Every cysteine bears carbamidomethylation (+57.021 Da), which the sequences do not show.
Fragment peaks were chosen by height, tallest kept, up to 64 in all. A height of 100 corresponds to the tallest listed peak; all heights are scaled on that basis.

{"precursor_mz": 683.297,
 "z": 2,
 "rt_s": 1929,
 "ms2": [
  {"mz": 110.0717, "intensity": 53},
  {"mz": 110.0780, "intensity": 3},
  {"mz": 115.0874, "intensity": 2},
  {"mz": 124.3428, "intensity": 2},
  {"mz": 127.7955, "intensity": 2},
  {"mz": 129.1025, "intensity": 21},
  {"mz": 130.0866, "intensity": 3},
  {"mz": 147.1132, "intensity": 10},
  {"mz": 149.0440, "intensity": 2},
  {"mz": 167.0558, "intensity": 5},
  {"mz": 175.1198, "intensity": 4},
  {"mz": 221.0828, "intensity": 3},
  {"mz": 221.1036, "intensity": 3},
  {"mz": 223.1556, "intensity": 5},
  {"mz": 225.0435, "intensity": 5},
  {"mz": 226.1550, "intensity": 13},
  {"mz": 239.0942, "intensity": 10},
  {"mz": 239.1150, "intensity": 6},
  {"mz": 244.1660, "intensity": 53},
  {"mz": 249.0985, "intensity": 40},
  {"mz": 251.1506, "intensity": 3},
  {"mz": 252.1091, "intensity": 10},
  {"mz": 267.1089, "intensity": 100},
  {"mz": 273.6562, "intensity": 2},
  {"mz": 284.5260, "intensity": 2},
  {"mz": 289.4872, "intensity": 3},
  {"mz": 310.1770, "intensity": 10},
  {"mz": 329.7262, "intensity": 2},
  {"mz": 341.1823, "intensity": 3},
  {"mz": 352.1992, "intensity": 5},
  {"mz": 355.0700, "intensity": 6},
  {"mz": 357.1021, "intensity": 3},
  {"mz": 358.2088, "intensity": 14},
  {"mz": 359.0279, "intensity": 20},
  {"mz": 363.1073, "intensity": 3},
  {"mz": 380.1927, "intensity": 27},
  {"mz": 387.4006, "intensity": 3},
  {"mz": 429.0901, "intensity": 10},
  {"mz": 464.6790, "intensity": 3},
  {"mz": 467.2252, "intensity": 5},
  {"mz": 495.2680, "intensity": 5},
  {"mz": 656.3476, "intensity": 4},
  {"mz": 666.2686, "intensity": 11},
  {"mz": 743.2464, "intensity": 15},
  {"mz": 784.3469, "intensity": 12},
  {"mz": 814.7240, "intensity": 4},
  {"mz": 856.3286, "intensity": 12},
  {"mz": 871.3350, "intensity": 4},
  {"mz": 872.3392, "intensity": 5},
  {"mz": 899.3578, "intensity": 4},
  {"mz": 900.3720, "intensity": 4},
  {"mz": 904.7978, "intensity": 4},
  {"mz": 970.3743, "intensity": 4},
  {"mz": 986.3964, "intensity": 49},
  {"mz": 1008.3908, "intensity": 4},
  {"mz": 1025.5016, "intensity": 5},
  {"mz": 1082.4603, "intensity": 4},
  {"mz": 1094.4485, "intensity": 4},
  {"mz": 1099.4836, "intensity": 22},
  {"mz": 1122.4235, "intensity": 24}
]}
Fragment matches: Imm-H at 110.0717 | y1-H2O at 129.1025 | y1-NH3 at 130.0866 | y1 at 147.1132 | internal-HL-CO at 223.1556 | y2-H2O at 226.1550 | a2 at 239.1150 | y2 at 244.1660 | b2-H2O at 249.0985 | internal-HL at 251.1506 | internal-HN at 252.1091 | b2 at 267.1089 | y3-NH3 at 341.1823 | a3 at 352.1992 | y3 at 358.2088 | b3 at 380.1927 | b4 at 467.2252 | y4 at 495.2680 | y6 at 784.3469 | b7 at 871.3350 | b7 13C at 872.3392 | y8 at 986.3964 | b8 at 1008.3908 | y9-NH3 at 1082.4603 | y9 at 1099.4836 | b9 at 1122.4235
Call: (ac)-SHLSDCEHNPK
Conf.: firm, 99%
Alternative assignments: none
Calculated monoisotopic mass: 1364.5779 Da
From protein: E3 ubiquitin-protein ligase NRDP1 (RNF41, Q9H4P4)
Location: 101-111
Protein's organism: Homo sapiens
Measured neutral mass: 1364.579 Da
Order taken from the database: S1-H2, C6-E7

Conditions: Sample source (organism): Homo sapiens. Conditions of this sample: strain: HEK293T; material: cells; method: Q Exactive, data-dependent MS/MS. Fragmentation: HCD.